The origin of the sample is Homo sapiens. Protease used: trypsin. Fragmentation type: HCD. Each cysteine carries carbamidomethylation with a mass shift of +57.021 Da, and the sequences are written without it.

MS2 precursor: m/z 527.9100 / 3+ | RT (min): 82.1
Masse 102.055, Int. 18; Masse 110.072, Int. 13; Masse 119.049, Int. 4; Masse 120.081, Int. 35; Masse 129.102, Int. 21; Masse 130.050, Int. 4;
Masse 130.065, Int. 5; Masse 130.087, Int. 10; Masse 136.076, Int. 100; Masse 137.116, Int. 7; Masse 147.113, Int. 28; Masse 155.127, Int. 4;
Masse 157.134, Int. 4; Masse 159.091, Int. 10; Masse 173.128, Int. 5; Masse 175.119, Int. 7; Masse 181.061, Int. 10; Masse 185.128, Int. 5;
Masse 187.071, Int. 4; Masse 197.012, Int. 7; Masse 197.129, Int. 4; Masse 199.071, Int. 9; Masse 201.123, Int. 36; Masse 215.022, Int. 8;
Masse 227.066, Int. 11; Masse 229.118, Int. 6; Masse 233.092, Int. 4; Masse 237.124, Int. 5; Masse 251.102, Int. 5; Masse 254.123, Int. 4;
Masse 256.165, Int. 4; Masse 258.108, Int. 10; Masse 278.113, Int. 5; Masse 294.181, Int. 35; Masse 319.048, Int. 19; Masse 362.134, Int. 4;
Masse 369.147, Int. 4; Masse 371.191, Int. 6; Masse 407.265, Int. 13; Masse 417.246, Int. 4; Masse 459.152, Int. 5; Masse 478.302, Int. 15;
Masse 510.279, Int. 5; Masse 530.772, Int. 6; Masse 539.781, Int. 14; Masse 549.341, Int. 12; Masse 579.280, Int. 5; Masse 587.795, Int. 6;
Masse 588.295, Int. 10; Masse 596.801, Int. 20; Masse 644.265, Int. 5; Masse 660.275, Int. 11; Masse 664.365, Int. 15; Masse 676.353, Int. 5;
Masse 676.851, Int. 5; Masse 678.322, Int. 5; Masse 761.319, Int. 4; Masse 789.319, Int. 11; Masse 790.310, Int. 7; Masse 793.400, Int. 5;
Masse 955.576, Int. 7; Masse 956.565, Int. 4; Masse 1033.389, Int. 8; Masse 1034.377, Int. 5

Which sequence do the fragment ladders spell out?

With a charge of 3+, the precursor at m/z 527.9100 amounts to 1580.708 Da as a neutral molecule.

The y ladder begins at 19.018 (water plus a proton) and is read from the C-terminus:
y1 147.113: +128.095 = K
y2 294.181: +147.068 = F
y3 407.265: +113.084 = L/I
y4 478.302: +71.037 = A
y5 549.341: +71.039 = A
y6 664.365: +115.024 = D
Last y ion to whole peptide (MH+): 917.35 = an unread stretch

In the b series, reading runs from the N-terminus and begins at a proton (1.007):
b? 227.066: +226.059 = an unread stretch
b? 660.275: +433.209 = an unread stretch
b? 789.319: +129.044 = E
b? 1033.389: +244.070 = a gap consistent with D + E, or M(+15.99) + P

Between the cleavages of b 789.319 and y 664.365, by the precursor mass: 129.04 = E

Putting the steps together: {226.059}{433.209}EEDAALFK. This is not a full sequence. Each L may be isoleucine.

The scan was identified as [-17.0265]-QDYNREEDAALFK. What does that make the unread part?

- [-17.0265]-QD: calculated 226.059, observed 226.059
- YNR: calculated 433.207, observed 433.209
Peptide mass: 1580.711 Da (calculated).

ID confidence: very high, 99%
Peak identities: {"Imm-E": 102.055, "Imm-F": 120.081, "y1-18": 129.102, "y1-17": 130.087, "Imm-Y": 136.076, "y1": 147.113, "int. AL-28": 157.134, "int. AL": 185.128, "int. DA": 187.071, "a2": 199.071, "b2": 227.066, "int. AAL": 256.165, "int. DAA": 258.108, "int. YN": 278.113, "y2": 294.181, "a3": 362.134, "int. DAAL": 371.191, "y3": 407.265, "y4": 478.302, "y9-18^2+": 530.772, "y9^2+": 539.781, "y5": 549.341, "y10-18^2+": 587.795, "y10^2+": 596.801, "b5": 660.275, "y6": 664.365, "a6": 761.319, "b6": 789.319, "b8": 1033.389}